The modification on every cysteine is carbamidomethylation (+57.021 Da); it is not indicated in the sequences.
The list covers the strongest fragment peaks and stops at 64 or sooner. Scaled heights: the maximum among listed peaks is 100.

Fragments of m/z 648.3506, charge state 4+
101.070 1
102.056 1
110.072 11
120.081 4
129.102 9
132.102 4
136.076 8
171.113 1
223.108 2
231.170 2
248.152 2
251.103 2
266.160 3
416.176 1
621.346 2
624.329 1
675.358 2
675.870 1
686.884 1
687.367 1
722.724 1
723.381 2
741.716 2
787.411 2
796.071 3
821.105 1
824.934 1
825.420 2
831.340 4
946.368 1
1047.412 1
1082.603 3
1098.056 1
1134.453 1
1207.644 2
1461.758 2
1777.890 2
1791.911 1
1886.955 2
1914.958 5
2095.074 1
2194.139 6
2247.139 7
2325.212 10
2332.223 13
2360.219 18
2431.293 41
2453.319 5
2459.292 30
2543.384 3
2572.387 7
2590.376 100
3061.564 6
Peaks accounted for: 102.06 = E immonium, 110.07 = H immonium, 120.08 = F immonium, 132.10 = y1, 231.17 = y2, 248.15 = b2-H2O, 266.16 = b2, 621.35 = y11 2+, 675.36 = b11 2+, 723.38 = b12-NH3 2+, 787.41 = b20 3+, 824.93 = b14 2+, 1777.89 = b15, 1886.96 = a16, 1914.96 = b16, 2247.14 = b19, 2325.21 = y20, 2332.22 = a20, 2360.22 = b20, 2431.29 = a21, 2453.32 = y21, 2459.29 = b21, 2590.38 = p
Proposed sequence: HKSEIAHRFKDLGEEHFKGLVL [probable]
Modifications: none; Matched intensity: 77%; Cleavages seen: 9 of 21; Protein: Albumin (ALB, P02769); Position in protein: 27-48; Neutral mass: 2589.373 Da; Order not fixed by the main ion series: S3-D11, L12-E14, F17-G19

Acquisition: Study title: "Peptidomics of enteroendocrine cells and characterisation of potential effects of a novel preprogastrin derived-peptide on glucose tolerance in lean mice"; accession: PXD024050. Species: Mus musculus. There was no protease digestion in this experiment. Data were collected on Q Exactive.